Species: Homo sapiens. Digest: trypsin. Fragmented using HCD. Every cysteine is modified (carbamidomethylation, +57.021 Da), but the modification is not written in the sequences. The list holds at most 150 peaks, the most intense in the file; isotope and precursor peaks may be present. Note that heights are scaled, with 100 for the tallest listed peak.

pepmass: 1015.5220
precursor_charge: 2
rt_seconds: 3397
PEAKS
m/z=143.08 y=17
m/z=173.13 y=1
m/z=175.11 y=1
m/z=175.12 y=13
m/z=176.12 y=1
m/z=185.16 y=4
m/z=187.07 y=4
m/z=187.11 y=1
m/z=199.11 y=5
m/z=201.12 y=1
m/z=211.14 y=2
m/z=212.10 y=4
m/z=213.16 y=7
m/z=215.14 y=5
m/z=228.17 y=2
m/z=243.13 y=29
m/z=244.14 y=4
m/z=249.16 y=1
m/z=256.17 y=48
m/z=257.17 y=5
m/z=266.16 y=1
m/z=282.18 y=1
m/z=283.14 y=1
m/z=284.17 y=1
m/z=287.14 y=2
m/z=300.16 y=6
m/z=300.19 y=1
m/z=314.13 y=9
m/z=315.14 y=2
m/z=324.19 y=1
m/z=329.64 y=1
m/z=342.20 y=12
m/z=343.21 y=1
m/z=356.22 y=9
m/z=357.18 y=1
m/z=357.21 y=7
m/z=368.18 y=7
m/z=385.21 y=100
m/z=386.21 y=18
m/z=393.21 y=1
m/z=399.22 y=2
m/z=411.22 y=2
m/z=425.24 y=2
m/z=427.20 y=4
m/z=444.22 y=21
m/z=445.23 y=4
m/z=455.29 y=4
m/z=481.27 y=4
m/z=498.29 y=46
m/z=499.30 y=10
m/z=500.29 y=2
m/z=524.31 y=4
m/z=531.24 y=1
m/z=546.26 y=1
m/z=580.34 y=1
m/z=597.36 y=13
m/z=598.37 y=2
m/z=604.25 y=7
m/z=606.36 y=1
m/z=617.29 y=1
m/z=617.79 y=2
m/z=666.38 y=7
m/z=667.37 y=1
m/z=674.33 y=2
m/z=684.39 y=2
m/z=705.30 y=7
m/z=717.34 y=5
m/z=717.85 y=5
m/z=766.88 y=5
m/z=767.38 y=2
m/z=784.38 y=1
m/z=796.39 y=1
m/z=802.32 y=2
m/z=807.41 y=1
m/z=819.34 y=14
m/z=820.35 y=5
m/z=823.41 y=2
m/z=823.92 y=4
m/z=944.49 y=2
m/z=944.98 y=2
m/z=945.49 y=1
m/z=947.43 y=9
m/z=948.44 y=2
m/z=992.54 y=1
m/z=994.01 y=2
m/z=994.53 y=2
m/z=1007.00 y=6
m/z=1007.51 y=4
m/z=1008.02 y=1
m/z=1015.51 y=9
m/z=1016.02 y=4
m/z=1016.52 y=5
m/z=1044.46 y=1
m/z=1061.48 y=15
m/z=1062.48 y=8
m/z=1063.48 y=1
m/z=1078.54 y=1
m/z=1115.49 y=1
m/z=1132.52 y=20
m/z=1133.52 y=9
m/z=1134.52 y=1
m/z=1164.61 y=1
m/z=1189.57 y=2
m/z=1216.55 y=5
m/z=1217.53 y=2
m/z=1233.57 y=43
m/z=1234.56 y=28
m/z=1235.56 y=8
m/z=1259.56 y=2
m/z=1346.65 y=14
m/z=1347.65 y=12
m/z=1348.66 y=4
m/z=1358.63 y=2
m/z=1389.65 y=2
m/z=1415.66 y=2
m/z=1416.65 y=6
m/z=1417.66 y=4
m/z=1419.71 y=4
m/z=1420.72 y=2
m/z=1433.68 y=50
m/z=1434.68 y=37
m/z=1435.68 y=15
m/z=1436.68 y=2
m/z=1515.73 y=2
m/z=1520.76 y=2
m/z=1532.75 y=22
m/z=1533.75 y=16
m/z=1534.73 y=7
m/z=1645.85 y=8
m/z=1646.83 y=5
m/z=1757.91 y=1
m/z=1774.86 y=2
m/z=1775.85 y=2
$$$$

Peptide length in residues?
18 residues in total.

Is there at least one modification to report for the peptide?
Yes, the following: carbamylation on the N-terminus.

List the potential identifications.
  [Carbamyl]-VLELVSITANKNTCPGDR (prob. 99%)

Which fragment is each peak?
175.12 y1, 444.22 y4, 604.25 y5, 705.30 y6, 819.34 y7, 947.43 y8, 1061.48 y9, 531.24 y9²⁺, 1132.52 y10, 1233.57 y11, 617.29 y11²⁺, 1346.65 y12, 1433.68 y13, 717.34 y13²⁺, 1532.75 y14, 766.88 y14²⁺, 1645.85 y15, 823.41 y15²⁺, 1774.86 y16, 944.49 y17²⁺, 143.08 b1, 256.17 b2, 385.21 b3, 498.29 b4, 597.36 b5, 684.39 b6, 606.36 b11²⁺, 427.20 y4-NH3, 802.32 y7-NH3, 1044.46 y9-NH3, 1115.49 y10-NH3, 1216.55 y11-NH3, 1415.66 y13-H2O, 1416.65 y13-NH3, 1515.73 y14-NH3, 666.38 b6-H2O, 228.17 a2, 357.21 a3, 1007.00 precursor-NH3²⁺, 173.13 internal-SI-CO, 185.16 internal-LV-CO, 187.11 internal-VS, 201.12 internal-SI, 213.16 internal-LV, 215.14 internal-IT, 243.13 internal-LE, 287.14 internal-TAN, 324.19 internal-ELV-H2O, 342.20 internal-ELV, 356.22 internal-LEL, 455.29 internal-LELV, 176.12 y1 13C, 244.14 internal-LE 13C, 257.17 b2 13C, 343.21 internal-ELV 13C, 386.21 b3 13C, 445.23 y4 13C, 499.30 b4 13C, 598.37 b5 13C, 617.79 y11²⁺ 13C, 717.85 y13²⁺ 13C, 767.38 y14²⁺ 13C, 820.35 y7 13C, 948.44 y8 13C, 1007.51 precursor-NH3²⁺ 13C, 1008.02 precursor-NH3²⁺ 13C2, 1062.48 y9 13C, 1063.48 y9 13C2, 1133.52 y10 13C, 1134.52 y10 13C2, 1234.56 y11 13C, 1235.56 y11 13C2, 1347.65 y12 13C, 1348.66 y12 13C2, 1417.66 y13-NH3 13C, 1434.68 y13 13C, 1435.68 y13 13C2, 1436.68 y13 13C3, 1533.75 y14 13C, 1775.85 y16 13C

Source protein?
Serine hydroxymethyltransferase, mitochondrial (SHMT2, P34897), residues 399 to 416.

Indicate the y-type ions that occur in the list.
y1, y4, y5, y6, y7, y8, y9, y10, y11, y12, y13, y14, y15, y16 and y17.

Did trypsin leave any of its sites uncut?
1, namely after K11.